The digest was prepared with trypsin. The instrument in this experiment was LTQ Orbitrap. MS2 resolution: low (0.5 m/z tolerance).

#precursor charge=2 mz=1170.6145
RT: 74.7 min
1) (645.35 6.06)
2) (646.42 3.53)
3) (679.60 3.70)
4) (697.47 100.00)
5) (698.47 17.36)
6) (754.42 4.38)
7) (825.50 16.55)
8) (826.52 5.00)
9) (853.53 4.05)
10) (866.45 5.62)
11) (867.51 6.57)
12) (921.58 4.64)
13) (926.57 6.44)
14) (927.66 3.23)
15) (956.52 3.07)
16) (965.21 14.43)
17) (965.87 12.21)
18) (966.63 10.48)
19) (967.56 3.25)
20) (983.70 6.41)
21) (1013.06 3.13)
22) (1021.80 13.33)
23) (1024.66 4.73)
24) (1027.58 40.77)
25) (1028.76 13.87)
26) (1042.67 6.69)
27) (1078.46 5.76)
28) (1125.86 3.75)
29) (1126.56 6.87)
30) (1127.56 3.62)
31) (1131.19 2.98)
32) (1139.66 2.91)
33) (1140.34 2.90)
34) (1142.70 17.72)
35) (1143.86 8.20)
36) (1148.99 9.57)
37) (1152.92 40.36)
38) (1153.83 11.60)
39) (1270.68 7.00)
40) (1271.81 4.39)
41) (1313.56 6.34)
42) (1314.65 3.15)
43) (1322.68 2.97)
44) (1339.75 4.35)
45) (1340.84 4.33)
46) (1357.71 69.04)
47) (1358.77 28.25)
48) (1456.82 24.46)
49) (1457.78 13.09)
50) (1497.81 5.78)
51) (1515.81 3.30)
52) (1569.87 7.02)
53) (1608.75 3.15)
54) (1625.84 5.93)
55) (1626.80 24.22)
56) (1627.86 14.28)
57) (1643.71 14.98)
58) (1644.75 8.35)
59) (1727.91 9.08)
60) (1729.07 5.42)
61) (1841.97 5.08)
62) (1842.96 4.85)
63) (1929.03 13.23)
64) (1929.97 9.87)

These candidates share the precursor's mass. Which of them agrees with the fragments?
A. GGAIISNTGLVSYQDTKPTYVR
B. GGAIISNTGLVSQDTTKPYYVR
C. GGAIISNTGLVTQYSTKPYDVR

B
Series b and y, matched ions: 15 for A, 22 for B and 13 for C.

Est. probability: 0.99
Assignments: y5 697.47; y6 825.50; y7 926.57; y8 1027.58; y9 1142.70; y10 1270.68; y11 1357.71; y12 1456.82; y13 1569.87; y14 1626.80; y15 1727.91; y16 1841.97; y16++ 921.58; y17 1929.03; y17++ 965.21; y18++ 1021.80; b11 983.70; b14 1313.56; b16 1515.81; y11-H2O 1339.75; b9-NH3 754.42; b10-H2O 866.45; b10-NH3 867.51; b16-H2O 1497.81; b17-H2O 1625.84; a12 1042.67; y5 13C 698.47; y6 13C 826.52; y7 13C 927.66; y8 13C 1028.76; y9 13C 1143.86; y10 13C 1271.81; b14 13C 1314.65; y11-H2O 13C 1340.84; y11 13C 1358.77; y12 13C 1457.78; y14 13C 1627.86; y15 13C 1729.07; y16 13C 1842.96; y17 13C 1929.97